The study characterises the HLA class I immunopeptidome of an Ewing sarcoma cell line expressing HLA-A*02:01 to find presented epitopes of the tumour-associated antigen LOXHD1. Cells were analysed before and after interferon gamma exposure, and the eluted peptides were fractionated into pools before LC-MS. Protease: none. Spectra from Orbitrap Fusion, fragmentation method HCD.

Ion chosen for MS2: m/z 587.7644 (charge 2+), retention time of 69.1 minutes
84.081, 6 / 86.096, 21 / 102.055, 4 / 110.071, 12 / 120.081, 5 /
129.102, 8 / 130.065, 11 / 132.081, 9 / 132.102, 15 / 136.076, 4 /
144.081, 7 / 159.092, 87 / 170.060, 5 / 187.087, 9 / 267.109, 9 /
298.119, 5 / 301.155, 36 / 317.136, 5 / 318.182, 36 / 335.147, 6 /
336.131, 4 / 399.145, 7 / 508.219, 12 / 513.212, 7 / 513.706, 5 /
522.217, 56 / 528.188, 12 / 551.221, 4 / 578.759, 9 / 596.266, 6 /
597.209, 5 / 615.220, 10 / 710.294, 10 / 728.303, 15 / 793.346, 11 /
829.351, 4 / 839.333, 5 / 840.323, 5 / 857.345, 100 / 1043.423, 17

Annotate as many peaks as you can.
132.102: y1; 318.182: y2; 399.145: b3; 528.188: b4; 615.220: b5; 728.303: b6; 857.345: b7; 1043.423: b8; 522.217: b8++; 335.147: b3-CH4SO; 551.221: b5-CH4SO; 597.209: b5-H2O; 710.294: b6-H2O; 793.346: b7-CH4SO; 839.333: b7-H2O; 840.323: b7-NH3; 513.212: b8-H2O++; 513.706: b8-NH3++; 829.351: a7; 578.759: prec-H2O++; 267.109: internal-HE; 86.096: immonium L/I; 102.055: immonium E; 110.071: immonium H; 159.092: immonium W

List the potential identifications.
NM(+15.99)HESLEWL (prob. 99%)

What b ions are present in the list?
b3, b4, b5, b6, b7 and b8.

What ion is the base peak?
The peak at m/z 857.345 is the ion b7, which here means the first 7 residues (NMHESLE), charge 1+.

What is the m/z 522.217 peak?
Ion: b8++. m/z: 522.217. Corresponds to the first 8 residues (NMHESLEW), charge 2+.